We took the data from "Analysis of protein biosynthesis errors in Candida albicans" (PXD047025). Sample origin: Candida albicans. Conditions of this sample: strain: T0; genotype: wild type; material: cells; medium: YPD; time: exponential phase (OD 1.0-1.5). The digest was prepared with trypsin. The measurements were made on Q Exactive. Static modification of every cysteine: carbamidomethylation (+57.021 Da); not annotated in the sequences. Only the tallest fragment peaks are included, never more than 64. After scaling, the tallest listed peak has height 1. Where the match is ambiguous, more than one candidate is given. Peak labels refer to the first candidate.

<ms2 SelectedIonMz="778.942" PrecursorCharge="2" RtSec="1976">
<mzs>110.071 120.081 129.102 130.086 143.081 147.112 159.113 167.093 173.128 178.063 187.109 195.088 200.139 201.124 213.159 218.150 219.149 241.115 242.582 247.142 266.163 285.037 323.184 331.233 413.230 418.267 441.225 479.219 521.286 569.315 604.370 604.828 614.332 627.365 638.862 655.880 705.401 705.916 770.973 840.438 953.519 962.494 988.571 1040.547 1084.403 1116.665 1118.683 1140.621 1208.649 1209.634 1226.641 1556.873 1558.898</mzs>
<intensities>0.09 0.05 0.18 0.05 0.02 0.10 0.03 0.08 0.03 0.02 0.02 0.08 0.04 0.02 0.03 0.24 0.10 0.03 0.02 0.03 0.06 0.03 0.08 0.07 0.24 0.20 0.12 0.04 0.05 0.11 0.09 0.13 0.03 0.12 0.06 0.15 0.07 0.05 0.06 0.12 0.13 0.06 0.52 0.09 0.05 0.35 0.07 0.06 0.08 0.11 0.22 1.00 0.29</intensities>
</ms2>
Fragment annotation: 110.07 = immonium H, 120.08 = immonium F, 129.10 = y1-H2O, 130.09 = y1-NH3, 147.11 = y1, 159.11 = internal SV-CO, 167.09 = internal GH-CO, 187.11 = internal SV, 195.09 = internal GH, 200.14 = y2-H2O, 201.12 = y2-NH3, 213.16 = internal VL, 218.15 = y2, 219.15 = a2, 247.14 = b2, 266.16 = internal HK, 323.18 = internal GHK, 331.23 = y3, 413.23 = a4, 418.27 = y4, 441.23 = b4, 569.32 = b5, 604.37 = y6, 604.83 = b12-H2O++, 627.37 = y12++, 655.88 = y13++, 705.40 = y14++, 840.44 = b8, 953.52 = b9, 988.57 = y10, 1040.55 = b10, 1116.67 = y11, 1208.65 = b12-H2O, 1209.63 = b12-NH3, 1226.64 = b12, 1556.87 = prec
Peptide call: FVGHKGDVLSVSIAK
Conf.: 0.99
Next best: none in contention
Calculated mass: 1555.8722 Da | Matched intensity: 85% | From protein: Small ribosomal subunit protein RACK1 (ASC1, P83774) | Position in protein: 104-118 | Protein's organism: Candida albicans | Measured neutral mass: 1555.869 Da | Stretches of unproven order: G6-V8